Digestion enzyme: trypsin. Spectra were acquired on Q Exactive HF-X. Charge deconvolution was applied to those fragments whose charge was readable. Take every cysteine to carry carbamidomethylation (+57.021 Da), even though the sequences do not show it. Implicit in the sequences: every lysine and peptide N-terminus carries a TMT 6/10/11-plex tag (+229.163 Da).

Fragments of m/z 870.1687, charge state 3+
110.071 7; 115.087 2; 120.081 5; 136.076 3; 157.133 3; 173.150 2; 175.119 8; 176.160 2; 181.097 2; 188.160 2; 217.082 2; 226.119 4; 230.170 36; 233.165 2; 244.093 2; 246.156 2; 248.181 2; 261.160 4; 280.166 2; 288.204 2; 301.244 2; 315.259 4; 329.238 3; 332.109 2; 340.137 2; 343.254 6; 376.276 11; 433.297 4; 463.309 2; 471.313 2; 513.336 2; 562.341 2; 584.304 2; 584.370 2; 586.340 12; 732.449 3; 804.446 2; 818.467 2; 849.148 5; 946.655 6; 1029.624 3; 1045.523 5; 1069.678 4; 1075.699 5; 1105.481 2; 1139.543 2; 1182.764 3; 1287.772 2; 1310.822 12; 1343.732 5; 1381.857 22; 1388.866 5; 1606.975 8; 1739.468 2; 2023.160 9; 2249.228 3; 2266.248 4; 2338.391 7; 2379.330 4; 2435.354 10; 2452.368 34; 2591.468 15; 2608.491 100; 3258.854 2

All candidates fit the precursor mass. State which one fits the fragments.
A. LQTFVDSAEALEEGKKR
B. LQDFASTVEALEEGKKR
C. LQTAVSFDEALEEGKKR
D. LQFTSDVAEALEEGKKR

Select B (LQDFASTVEALEEGKKR).

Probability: 99%
Annotation:
mz,ion
175.12,y1 +R
946.66,y4 +GKK
1075.70,y5 +E
1388.87,y8 +ALE
2023.16,y14
2266.25,y16 +QD
343.25,b1 +L
471.31,b2 +Q
586.34,b3 +D
804.45,b5 +FA
2249.23,y16-NH3
315.26,a1
2608.49,precursor
120.08,imm F
230.17,intact tag